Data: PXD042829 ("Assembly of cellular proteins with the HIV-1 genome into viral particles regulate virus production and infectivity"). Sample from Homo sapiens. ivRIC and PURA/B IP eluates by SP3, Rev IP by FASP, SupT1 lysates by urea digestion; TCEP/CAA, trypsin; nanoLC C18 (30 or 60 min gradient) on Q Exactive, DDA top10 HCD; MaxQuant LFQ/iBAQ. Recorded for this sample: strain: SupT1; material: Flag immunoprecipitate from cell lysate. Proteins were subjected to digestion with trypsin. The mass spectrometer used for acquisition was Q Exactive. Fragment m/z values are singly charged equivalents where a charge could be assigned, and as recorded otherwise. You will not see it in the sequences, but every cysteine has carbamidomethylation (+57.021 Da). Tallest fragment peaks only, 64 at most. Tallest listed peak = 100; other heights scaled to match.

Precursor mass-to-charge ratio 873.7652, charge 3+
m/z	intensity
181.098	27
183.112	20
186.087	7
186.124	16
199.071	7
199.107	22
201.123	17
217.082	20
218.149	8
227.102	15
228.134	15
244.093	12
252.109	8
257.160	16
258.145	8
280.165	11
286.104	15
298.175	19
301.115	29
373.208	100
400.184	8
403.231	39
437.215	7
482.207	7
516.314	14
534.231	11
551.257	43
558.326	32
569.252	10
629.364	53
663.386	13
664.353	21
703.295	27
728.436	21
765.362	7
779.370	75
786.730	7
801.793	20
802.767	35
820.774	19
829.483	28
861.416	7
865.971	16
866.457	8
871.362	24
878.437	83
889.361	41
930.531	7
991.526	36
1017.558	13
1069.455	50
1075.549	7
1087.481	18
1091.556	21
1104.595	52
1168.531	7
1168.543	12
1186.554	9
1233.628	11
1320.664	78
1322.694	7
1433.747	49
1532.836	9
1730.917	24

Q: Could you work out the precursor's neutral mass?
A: M = (m/z − 1.00728) × 3 = 2618.274 Da.

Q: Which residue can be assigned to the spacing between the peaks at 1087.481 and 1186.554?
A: A residue mass of 99.068, that of valine (V), matches the observed gap of 99.073.

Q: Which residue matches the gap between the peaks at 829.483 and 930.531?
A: Gap of 101.048 observed, consistent with residue mass 101.048 for threonine (T).

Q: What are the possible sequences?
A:
1. VGAGDTSDWPTVLSESSTTVAGKPEK: 99%

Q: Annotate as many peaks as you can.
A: int PT-H2O 181.098, int TV-H2O 183.112, int GAG 186.087, int GK 186.124, int DT-H2O 199.071, int PT 199.107, int TV 201.123, int DT 217.082, int PE 227.102, b3 228.134, int AGD 244.093, int AGK 257.160, y2-H2O 258.145, int PTV-H2O 280.165, int PTV 298.175, int GAGD 301.115, y3 373.208, b5 400.184, y5 558.326, y6 629.364, b8 703.295, y7 728.436, y8 829.483, y17^2 865.971, b9-H2O 871.362, b9 889.361, y9 930.531, y10 1017.558, b11-H2O 1069.455, b11 1087.481, y11 1104.595, b12-H2O 1168.531, b12 1186.554, y12 1233.628, y13 1320.664, y14 1433.747, y15 1532.836, y17 1730.917

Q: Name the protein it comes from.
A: Spindlin interactor and repressor of chromatin-binding protein (SPINDOC, Q9BUA3), residues 352 to 377.

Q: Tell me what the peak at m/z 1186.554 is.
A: m/z 1186.554: b12, the first 12 residues (VGAGDTSDWPTV), charge 1+.

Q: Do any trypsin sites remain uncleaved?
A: No missed sites.

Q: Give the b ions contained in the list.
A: b3, b5, b8, b9, b11 and b12.